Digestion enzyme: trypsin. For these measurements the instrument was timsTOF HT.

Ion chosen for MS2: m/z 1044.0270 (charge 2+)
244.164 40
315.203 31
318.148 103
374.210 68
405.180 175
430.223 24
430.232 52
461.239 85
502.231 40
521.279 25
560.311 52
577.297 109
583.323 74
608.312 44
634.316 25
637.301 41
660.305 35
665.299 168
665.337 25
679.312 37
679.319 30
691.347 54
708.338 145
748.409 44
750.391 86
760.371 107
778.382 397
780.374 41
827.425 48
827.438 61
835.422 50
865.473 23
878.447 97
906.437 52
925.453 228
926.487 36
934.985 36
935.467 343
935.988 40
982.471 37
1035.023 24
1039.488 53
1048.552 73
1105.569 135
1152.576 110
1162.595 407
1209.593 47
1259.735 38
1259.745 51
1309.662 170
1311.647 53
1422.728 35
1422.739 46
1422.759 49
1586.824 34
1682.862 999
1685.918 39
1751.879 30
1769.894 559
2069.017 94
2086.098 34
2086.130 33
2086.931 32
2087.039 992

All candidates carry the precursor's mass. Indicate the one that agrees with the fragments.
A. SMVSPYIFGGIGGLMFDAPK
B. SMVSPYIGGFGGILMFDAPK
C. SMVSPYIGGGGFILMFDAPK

Answer: A
Matches (b and y ions) = 25 for A, 17 for B and 15 for C.

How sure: almost certain
Ion assignments: 244.164 [y2], 315.203 [y3], 318.148 [b3], 374.210 [int PYI], 405.180 [b4], 430.232 [y4], 461.239 [int SPYI], 502.231 [b5], 521.279 [int PYIF], 577.297 [y5], 637.301 [a6], 665.299 [b6], 708.338 [y6], 750.391 [a7], 760.371 [b7-H2O], 778.382 [b7], 878.447 [y8], 925.453 [b8], 934.985 [y18(2+)], 935.467 [y9], 982.471 [b9], 1035.023 [precursor-H2O(2+)], 1039.488 [b10], 1048.552 [y10], 1105.569 [y11], 1152.576 [b11], 1162.595 [y12], 1209.593 [b12], 1309.662 [y13], 1422.739 [y14], 1682.862 [y16], 1751.879 [y17-H2O], 1769.894 [y17], 2087.039 [precursor]